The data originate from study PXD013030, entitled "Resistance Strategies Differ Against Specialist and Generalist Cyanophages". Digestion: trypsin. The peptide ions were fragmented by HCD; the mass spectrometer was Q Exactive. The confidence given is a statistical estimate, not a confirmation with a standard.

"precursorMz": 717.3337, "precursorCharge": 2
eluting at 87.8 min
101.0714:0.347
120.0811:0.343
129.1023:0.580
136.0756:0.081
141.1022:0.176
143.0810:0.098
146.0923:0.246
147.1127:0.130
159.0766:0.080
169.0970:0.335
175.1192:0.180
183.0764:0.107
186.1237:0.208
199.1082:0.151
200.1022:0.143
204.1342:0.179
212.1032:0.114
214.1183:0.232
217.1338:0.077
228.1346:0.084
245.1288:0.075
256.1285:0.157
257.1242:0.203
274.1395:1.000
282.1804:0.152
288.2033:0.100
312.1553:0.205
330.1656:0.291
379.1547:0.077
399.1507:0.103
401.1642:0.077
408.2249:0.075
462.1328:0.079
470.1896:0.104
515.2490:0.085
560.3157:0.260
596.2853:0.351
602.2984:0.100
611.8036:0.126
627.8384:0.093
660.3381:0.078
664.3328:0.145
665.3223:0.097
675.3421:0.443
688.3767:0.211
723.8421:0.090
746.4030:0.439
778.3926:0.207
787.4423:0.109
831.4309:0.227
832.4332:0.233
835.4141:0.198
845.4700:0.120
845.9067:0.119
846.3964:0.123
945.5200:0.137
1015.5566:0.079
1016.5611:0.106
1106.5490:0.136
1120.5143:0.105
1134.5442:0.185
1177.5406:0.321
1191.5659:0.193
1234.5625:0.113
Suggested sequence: AQGGGGGNPAM(+57.02)QFGK
Match confidence: 30%
Other possibilities: something else 70%
Measured neutral mass: 1432.653 Da
Matched peaks:
101.0714: imm Q
120.0811: imm F
129.1023: y1-H2O
147.1127: y1
183.0764: b2-NH3
186.1237: y2-H2O
200.1022: b2
204.1342: y2
257.1242: b3
835.4141: y7
1120.5143: y11
1177.5406: y12
1234.5625: y13